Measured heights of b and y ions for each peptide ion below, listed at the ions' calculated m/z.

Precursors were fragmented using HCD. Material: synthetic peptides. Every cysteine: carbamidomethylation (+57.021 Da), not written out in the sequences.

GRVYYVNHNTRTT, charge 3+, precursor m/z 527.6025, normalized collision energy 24
```text
120.066:5 <y1>
320.166:5 <b5^2+>
365.186:95 <y6^2+>
369.700:10 <b6^2+>
422.207:48 <y7^2+>
426.722:5 <b7^2+>
471.741:10 <y8^2+>
476.262:10 <b4>
478.262:43 <y4>
495.251:62 <b8^2+>
552.273:43 <b9^2+>
553.273:10 <y9^2+>
592.305:100 <y5>
634.805:5 <y10^2+>
639.325:43 <b5>
684.339:10 <y11^2+>
729.364:29 <y6>
738.393:29 <b6>
843.407:19 <y7>
852.436:52 <b7>
```

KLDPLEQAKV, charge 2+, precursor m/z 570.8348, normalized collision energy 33
```text
242.186:13 <b2>
246.181:25 <y2>
317.218:9 <y3>
348.700:2 <b6^2+>
357.213:60 <b3>
392.732:4 <y7^2+>
445.277:13 <y4>
450.245:2 <y8^2+>
454.266:4 <b4>
567.350:9 <b5>
574.320:13 <y5>
687.404:4 <y6>
696.393:22 <b6>
784.456:100 <y7>
824.451:18 <b7>
895.488:38 <b8>
899.483:45 <y8>
1012.567:24 <y9>
1023.583:4 <b9>
```

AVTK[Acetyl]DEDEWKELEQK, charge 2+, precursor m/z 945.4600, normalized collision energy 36
```text
147.113:27 <y1>
171.113:100 <b2>
272.160:95 <b3>
275.171:51 <y2>
404.214:25 <y3>
517.298:55 <y4>
646.341:47 <y5>
774.436:52 <y6>
960.515:49 <y7>
1204.584:30 <y9>
1448.654:27 <y11>
```

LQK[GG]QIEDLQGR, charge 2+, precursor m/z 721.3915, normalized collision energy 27
```text
175.119:7 <y1>
232.140:22 <y2>
242.150:33 <b2>
360.199:16 <y3>
473.283:31 <y4>
484.288:57 <b3>
588.310:28 <y5>
600.820:100 <y9^2+>
612.346:13 <b4>
664.849:22 <y10^2+>
717.353:59 <y6>
725.430:14 <b5>
830.437:71 <y7>
958.495:77 <y8>
969.500:18 <b7>
1200.633:84 <y9>
```

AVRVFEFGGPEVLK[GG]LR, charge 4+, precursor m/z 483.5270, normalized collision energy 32
```text
171.113:4 <b2>
175.119:16 <y1>
287.179:1 <b5^2+>
288.203:28 <y2>
322.216:12 <y4^2+>
323.534:1 <y7^3+>
327.214:12 <b3>
351.700:5 <b6^2+>
426.282:14 <b4>
453.745:2 <b8^2+>
482.256:5 <b9^2+>
484.798:42 <y7^2+>
513.309:11 <y8^2+>
530.341:77 <y3>
541.819:7 <y9^2+>
573.351:32 <b5>
615.354:5 <y10^2+>
643.425:100 <y4>
702.393:75 <b6>
742.493:44 <y5>
849.462:6 <b7>
871.536:17 <y6>
906.483:6 <b8>
963.505:22 <b9>
968.589:8 <y7>
1025.610:4 <y8>
1082.632:5 <y9>
1189.600:7 <b11>
```

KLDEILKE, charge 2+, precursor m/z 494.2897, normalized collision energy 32
```text
148.060:41 <y1>
242.186:45 <b2>
276.155:100 <y2>
357.213:14 <b3>
389.239:31 <y3>
502.324:10 <y4>
599.340:59 <b5>
631.366:10 <y5>
712.424:62 <b6>
840.519:10 <b7>
859.477:45 <y7>
```

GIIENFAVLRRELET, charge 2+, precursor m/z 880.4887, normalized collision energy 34
```text
171.113:50 <b2>
284.197:50 <b3>
635.375:33 <b11^2+>
647.336:33 <y5>
674.373:100 <y11^2+>
699.896:50 <b12^2+>
795.436:17 <y13^2+>
820.960:100 <b14^2+>
```

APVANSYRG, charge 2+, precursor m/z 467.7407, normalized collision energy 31
```text
169.097:32 <b2>
268.166:11 <b3>
339.203:3 <b4>
395.204:3 <y3>
432.222:29 <y8^2+>
482.236:9 <y4>
596.279:30 <y5>
667.316:100 <y6>
766.384:67 <y7>
863.437:7 <y8>
```

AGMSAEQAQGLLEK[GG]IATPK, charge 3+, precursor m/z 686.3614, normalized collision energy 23
```text
129.066:3 <b2>
147.113:2 <y1>
244.166:19 <y2>
260.106:11 <b3>
345.213:22 <y3>
347.138:13 <b4>
386.240:2 <y6^2+>
416.250:6 <y4>
418.175:9 <b5>
450.761:5 <y7^2+>
507.303:10 <y8^2+>
529.334:6 <y5>
547.218:6 <b6>
563.845:2 <y9^2+>
592.356:7 <y10^2+>
656.385:7 <y11^2+>
675.277:5 <b7>
691.904:17 <y12^2+>
746.314:4 <b8>
755.933:19 <y13^2+>
764.875:4 <b14^2+>
771.472:6 <y6>
820.454:50 <y14^2+>
855.973:50 <y15^2+>
874.372:4 <b9>
899.489:100 <y16^2+>
900.515:21 <y7>
907.459:12 <b17^2+>
931.394:4 <b10>
955.986:1 <b18^2+>
965.009:10 <y17^2+>
993.520:8 <y18^2+>
1013.599:7 <y8>
1044.478:6 <b11>
1157.562:2 <b12>
1183.704:4 <y10>
1286.604:1 <b13>
1311.763:1 <y11>
1382.800:1 <y12>
```

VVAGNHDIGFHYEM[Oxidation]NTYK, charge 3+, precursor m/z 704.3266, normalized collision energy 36
```text
147.113:51 <y1>
199.144:100 <b2>
270.181:8 <b3>
310.176:48 <y2>
327.203:2 <b4>
411.224:21 <y3>
441.246:2 <b5>
525.267:17 <y4>
551.237:11 <y8^2+>
574.286:7 <b11^2+>
578.305:6 <b6>
624.771:2 <y9^2+>
653.282:4 <y10^2+>
655.817:3 <b12^2+>
672.302:15 <y5>
693.331:17 <b7>
709.824:5 <y11^2+>
720.339:17 <b13^2+>
767.338:9 <y12^2+>
801.345:19 <y6>
806.416:5 <b8>
835.867:8 <y13^2+>
850.878:3 <b15^2+>
863.437:11 <b9>
892.888:3 <y14^2+>
901.402:17 <b16^2+>
956.918:8 <y16^2+>
964.408:24 <y7>
1010.505:14 <b10>
1101.467:9 <y8>
1147.564:4 <b11>
1248.535:2 <y9>
1305.557:10 <y10>
1310.628:2 <b12>
1418.641:3 <y11>
1533.668:2 <y12>
```

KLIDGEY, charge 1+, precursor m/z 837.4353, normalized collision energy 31
```text
182.081:7 <y1>
242.186:24 <b2>
355.270:90 <b3>
368.145:9 <y3>
470.297:100 <b4>
483.172:13 <y4>
527.319:20 <b5>
596.256:22 <y5>
656.361:76 <b6>
709.340:7 <y6>
```

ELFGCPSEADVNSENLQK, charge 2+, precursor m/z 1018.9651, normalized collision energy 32
```text
147.113:9 <y1>
243.134:62 <b2>
275.171:13 <y2>
388.255:12 <y3>
390.202:18 <b3>
447.224:12 <b4>
502.298:28 <y4>
607.254:11 <b5>
631.341:10 <y5>
715.842:31 <y13^2+>
718.373:29 <y6>
795.857:10 <y14^2+>
832.416:42 <y7>
931.484:27 <y8>
991.419:1 <b9>
1046.511:27 <y9>
1106.446:1 <b10>
1117.548:30 <y10>
1246.591:13 <y11>
1333.623:13 <y12>
1430.676:100 <y13>
1590.706:3 <y14>
1647.728:9 <y15>
1794.796:1 <y16>
```

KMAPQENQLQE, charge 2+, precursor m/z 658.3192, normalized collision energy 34
```text
148.060:34 <y1>
260.143:15 <b2>
276.119:53 <y2>
278.649:3 <b5^2+>
331.180:100 <b3>
343.171:4 <b6^2+>
389.203:7 <y3>
400.192:25 <b7^2+>
464.221:44 <b8^2+>
520.763:10 <b9^2+>
556.291:26 <b5>
584.793:1 <b10^2+>
631.305:3 <y5>
685.334:29 <b6>
799.377:24 <b7>
927.435:68 <b8>
985.458:9 <y8>
1040.519:35 <b9>
1056.496:1 <y9>
1168.578:3 <b10>
```

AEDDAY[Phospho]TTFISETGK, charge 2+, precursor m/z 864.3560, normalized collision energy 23
```text
147.113:10 <y1>
201.087:27 <b2>
204.134:8 <y2>
305.182:23 <y3>
431.141:13 <b4>
434.225:9 <y4>
502.178:27 <b5>
521.257:100 <y5>
634.341:34 <y6>
649.289:8 <y11^2+>
745.208:32 <b6>
764.316:32 <y13^2+>
781.409:31 <y7>
882.457:32 <y8>
983.504:73 <y9>
1226.534:60 <y10>
1412.598:27 <y12>
1527.625:15 <y13>
```